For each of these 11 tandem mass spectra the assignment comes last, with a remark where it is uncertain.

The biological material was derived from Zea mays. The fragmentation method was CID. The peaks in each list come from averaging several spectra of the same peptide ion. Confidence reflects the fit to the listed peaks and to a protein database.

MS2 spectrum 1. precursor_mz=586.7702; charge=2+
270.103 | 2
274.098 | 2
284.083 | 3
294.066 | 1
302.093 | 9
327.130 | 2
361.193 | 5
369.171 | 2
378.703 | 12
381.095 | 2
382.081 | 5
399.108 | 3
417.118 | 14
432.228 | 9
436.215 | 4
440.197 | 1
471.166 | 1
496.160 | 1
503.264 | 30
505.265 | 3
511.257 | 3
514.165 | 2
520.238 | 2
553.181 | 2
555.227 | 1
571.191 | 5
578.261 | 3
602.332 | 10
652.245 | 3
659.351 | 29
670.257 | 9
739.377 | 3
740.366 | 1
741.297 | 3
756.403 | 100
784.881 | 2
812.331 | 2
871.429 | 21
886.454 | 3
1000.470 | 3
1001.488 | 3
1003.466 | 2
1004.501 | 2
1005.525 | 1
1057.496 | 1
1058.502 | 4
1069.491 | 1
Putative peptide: DGEDPGVAAWR [near certain]
Matched intensity: 88%
Cleavages seen: 9 of 10
Stretches of unproven order: W10-R11
Fragment matches: 361.19 y2, 432.23 y3, 503.26 y4, 602.33 y5, 659.35 y6, 756.40 y7, 378.70 y7^2, 871.43 y8, 436.22 y8^2, 1000.47 y9, 1057.50 y10, 302.09 b3, 417.12 b4, 514.17 b5, 571.19 b6, 670.26 b7, 741.30 b8, 812.33 b9, 739.38 y7-NH3, 520.24 y10-H2O^2, 284.08 b3-H2O, 399.11 b4-H2O, 496.16 b5-H2O, 553.18 b6-H2O, 652.25 b7-H2O, 274.10 a3, 270.10 int DPG, 369.17 int DPGV, 1001.49 y9 M+1

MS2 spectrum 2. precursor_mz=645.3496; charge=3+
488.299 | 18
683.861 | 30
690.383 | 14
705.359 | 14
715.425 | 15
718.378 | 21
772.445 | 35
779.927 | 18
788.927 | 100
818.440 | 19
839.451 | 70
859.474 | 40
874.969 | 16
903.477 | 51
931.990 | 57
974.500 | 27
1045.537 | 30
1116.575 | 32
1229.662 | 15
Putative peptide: AGGATPLHIAADSGNIEVIK [near certain]
Matched intensity: 94%
Cleavages seen: 14 of 19
Stretches of unproven order: P6-L7, N15-I16, E17-K20
Fragment matches: 488.30 y4, 715.43 y6, 772.45 y7, 859.47 y8, 974.50 y9, 1045.54 y10, 1116.58 y11, 1229.66 y12, 683.86 y13^2, 788.93 y15^2, 839.45 y16^2, 874.97 y17^2, 903.48 y18^2, 931.99 y19^2, 705.36 b8, 818.44 b9, 779.93 y15-H2O^2

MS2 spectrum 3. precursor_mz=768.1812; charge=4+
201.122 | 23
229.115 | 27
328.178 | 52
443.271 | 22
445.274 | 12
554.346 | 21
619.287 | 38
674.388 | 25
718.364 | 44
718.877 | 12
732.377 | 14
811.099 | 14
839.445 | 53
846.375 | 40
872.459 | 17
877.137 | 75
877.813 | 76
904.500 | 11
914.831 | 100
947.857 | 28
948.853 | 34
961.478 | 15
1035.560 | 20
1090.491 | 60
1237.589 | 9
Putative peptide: DLVLLSC[+57.0215]VGLRPVLVHGGGPEINSWLLR [toss-up]
Fragment matches: 674.39 y5, 718.36 y13^2, 839.45 y23^3, 877.14 y24^3, 914.83 y25^3, 947.86 y26^3, 229.12 b2, 328.18 b3, 554.35 b5, 201.12 a2, 718.88 y13^2 M+1

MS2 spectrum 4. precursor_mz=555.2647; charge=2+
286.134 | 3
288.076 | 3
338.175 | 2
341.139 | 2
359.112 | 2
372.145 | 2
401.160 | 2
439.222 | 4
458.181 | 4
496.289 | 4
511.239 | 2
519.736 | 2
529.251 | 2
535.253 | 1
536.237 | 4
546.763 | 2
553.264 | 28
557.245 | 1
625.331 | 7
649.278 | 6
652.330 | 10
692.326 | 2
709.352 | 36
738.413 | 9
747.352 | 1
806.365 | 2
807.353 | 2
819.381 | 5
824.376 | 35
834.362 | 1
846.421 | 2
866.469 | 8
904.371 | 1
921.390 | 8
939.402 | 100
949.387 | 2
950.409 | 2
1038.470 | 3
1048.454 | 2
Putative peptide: AVDDGVNTYR [near certain]
Matched intensity: 81%
Cleavages seen: 8 of 9
Stretches of unproven order: Y9-R10
Fragment matches: 338.18 y2, 439.22 y3, 553.26 y4, 652.33 y5, 709.35 y6, 824.38 y7, 939.40 y8, 1038.47 y9, 519.74 y9^2, 286.13 b3, 401.16 b4, 458.18 b5, 557.25 b6, 535.25 y4-H2O, 536.24 y4-NH3, 692.33 y6-NH3, 806.37 y7-H2O, 807.35 y7-NH3, 921.39 y8-H2O, 529.25 a6, 288.08 int DDG

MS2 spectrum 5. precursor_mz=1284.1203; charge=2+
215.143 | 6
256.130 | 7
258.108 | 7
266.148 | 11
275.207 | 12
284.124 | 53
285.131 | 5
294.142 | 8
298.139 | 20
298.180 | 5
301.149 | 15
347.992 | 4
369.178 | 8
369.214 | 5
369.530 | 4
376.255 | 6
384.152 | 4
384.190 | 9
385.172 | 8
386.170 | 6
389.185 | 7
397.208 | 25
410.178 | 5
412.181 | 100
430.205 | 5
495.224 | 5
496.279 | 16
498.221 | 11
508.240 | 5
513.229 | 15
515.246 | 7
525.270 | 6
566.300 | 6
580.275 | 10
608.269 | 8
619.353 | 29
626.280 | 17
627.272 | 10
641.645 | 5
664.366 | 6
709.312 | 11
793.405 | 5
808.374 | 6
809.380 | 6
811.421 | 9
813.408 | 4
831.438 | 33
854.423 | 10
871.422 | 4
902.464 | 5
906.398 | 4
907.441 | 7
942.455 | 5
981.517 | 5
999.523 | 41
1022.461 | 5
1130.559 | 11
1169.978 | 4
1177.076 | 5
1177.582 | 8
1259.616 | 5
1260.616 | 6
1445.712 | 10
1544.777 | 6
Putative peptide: [+42.0106]-ATPGEQ[+0.9840]PAEVVSVEMPAPDGWTKK [near certain]
Matched intensity: 51%
Cleavages seen: 14 of 23
Stretches of unproven order: A1-T2, P3-G4, P7-V10, S12-V13, P18-D19, G20-W21
Fragment matches: 275.21 y2, 376.26 y3, 619.35 y5, 831.44 y7, 902.46 y8, 999.52 y9, 1130.56 y10, 1259.62 y11, 1445.71 y13, 1544.78 y14, 1177.08 y22^2, 369.18 b4, 498.22 b5, 627.27 b6, 981.52 y9-H2O, 294.14 b3-H2O, 906.40 b9-H2O, 256.13 int TPG, 266.15 int PAP, 284.12 int PGE, 298.14 int Q[+0.9840]PA, 385.17 int TPGE, 397.21 int PAEV, 496.28 int PAEVV, 285.13 int PGE M+1, 1177.58 y22^2 M+1, 1260.62 y11 M+1

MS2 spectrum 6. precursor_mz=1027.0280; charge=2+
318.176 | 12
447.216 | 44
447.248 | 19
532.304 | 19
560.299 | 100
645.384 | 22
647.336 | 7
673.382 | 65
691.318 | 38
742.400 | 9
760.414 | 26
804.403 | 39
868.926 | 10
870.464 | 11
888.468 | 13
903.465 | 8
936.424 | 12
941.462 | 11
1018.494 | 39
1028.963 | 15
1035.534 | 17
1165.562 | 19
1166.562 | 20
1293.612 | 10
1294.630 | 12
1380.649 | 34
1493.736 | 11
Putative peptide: AFVELISQFDVLDESVNK [near certain]
Matched intensity: 91%
Cleavages seen: 11 of 17
Stretches of unproven order: A1-V3, D13-E14, S15-K18
Fragment matches: 447.25 y4, 691.32 y6, 804.40 y7, 903.47 y8, 1018.49 y9, 1165.56 y10, 1293.61 y11, 1380.65 y12, 1493.74 y13, 318.18 b3, 447.22 b4, 560.30 b5, 673.38 b6, 760.41 b7, 888.47 b8, 1035.53 b9, 742.40 b7-H2O, 870.46 b8-H2O, 532.30 a5, 645.38 a6, 1166.56 y10 M+1, 1294.63 y11 M+1

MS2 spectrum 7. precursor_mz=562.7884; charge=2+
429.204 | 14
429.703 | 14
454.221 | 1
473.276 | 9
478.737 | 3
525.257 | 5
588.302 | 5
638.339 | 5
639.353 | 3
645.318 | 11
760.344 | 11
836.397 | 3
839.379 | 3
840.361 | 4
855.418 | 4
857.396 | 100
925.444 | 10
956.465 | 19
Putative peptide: APVPDGDAQVR [near certain]
Matched intensity: 86%
Cleavages seen: 6 of 10
Stretches of unproven order: A1-P2, A8-R11
Fragment matches: 473.28 y4, 588.30 y5, 645.32 y6, 760.34 y7, 857.40 y8, 429.20 y8^2, 956.47 y9, 478.74 y9^2, 839.38 y8-H2O, 840.36 y8-NH3, 429.70 y8^2 M+1

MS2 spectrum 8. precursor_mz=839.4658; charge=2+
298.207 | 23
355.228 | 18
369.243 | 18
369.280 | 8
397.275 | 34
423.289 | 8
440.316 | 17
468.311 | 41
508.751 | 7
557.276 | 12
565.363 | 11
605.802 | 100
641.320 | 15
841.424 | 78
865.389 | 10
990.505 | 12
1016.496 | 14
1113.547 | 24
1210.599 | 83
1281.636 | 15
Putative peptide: ALLVAPPPPTQMDVTK [very likely]
Matched intensity: 74%
Cleavages seen: 5 of 15
Stretches of unproven order: A1-L3, P8-K16
Fragment matches: 1016.50 y9, 508.75 y9^2, 1113.55 y10, 557.28 y10^2, 1210.60 y11, 605.80 y11^2, 1281.64 y12, 641.32 y12^2, 298.21 b3, 397.28 b4, 468.31 b5, 565.36 b6, 369.28 a4, 440.32 a5

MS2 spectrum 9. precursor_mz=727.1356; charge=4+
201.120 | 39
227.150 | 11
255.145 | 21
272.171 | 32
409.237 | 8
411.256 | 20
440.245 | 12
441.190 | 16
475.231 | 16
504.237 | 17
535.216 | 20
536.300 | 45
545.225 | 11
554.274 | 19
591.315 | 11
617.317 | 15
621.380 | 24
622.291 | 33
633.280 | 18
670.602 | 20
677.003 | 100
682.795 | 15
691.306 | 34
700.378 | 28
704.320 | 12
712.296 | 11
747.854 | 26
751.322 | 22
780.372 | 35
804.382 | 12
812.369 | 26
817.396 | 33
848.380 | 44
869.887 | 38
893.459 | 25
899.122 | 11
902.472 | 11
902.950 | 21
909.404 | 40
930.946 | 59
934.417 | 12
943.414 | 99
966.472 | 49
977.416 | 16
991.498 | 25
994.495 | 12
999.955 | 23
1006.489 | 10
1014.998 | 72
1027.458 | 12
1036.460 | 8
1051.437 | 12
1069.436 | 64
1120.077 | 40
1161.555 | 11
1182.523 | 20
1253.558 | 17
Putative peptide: DLPDLLPLPAGGLVLHHADLPEGFQDR [very likely]
Matched intensity: 40%
Cleavages seen: 10 of 26
Stretches of unproven order: D1-D4, P7-L8, G11-L13, V14-L20, G23-R27
Fragment matches: 622.29 y5, 751.32 y6, 848.38 y7, 817.40 y14^2, 930.95 y17^2, 966.47 y18^2, 1015.00 y19^2, 677.00 y19^3, 1120.08 y21^2, 441.19 b4, 554.27 b5, 893.46 y16-H2O^2, 1006.49 y19-NH3^2, 201.12 a2, 536.30 int PDLLP

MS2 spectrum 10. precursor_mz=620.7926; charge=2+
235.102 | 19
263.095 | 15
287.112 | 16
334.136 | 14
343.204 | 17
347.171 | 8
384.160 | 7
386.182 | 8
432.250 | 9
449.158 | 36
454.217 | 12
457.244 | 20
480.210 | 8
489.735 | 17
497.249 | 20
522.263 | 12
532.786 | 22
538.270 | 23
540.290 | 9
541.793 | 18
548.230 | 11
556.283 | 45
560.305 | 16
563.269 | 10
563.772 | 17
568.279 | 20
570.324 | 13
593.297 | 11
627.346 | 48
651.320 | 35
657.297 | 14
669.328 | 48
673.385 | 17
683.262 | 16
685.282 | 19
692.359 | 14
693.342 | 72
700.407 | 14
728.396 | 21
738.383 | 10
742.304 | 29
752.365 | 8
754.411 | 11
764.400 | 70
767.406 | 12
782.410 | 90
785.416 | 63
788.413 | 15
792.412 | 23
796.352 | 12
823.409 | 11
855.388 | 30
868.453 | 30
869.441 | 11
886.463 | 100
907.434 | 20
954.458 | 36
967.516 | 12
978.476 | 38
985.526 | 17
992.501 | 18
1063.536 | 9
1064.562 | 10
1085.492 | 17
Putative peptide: DFADVHGLVMH [near certain]
Matched intensity: 35%
Cleavages seen: 10 of 10
Stretches of unproven order: none
Fragment matches: 287.11 y2, 386.18 y3, 556.28 y5, 693.34 y6, 347.17 y6^2, 792.41 y7, 907.43 y8, 454.22 y8^2, 978.48 y9, 489.74 y9^2, 563.27 y10^2, 263.10 b2, 334.14 b3, 449.16 b4, 548.23 b5, 685.28 b6, 742.30 b7, 855.39 b8, 954.46 b9, 1085.49 b10, 235.10 a2, 657.30 a6

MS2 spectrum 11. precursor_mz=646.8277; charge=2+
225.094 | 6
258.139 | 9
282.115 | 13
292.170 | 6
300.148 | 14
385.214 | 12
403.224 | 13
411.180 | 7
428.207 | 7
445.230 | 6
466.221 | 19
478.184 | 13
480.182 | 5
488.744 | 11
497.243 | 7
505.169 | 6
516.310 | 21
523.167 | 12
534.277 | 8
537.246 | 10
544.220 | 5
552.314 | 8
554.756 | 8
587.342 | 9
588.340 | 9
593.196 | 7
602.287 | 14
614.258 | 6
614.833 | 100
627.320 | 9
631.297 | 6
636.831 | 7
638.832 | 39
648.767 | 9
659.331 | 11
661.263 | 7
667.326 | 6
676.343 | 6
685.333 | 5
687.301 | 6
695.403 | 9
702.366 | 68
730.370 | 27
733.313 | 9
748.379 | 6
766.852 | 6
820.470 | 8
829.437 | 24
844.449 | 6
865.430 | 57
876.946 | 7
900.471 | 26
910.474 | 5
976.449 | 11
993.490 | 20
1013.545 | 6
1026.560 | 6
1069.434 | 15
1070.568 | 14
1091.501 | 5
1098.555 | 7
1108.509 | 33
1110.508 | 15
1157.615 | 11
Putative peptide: ALDQYDALQQK [near certain]
Matched intensity: 38%
Cleavages seen: 7 of 10
Stretches of unproven order: A1-L2, Q9-K11
Fragment matches: 403.22 y3, 516.31 y4, 587.34 y5, 702.37 y6, 865.43 y7, 993.49 y8, 497.24 y8^2, 1108.51 y9, 554.76 y9^2, 300.15 b3, 428.21 b4, 258.14 y2-NH3, 385.21 y3-H2O, 685.33 y6-NH3, 976.45 y8-NH3, 1091.50 y9-NH3, 602.29 y10-H2O^2, 411.18 b4-NH3, 478.18 int QYDA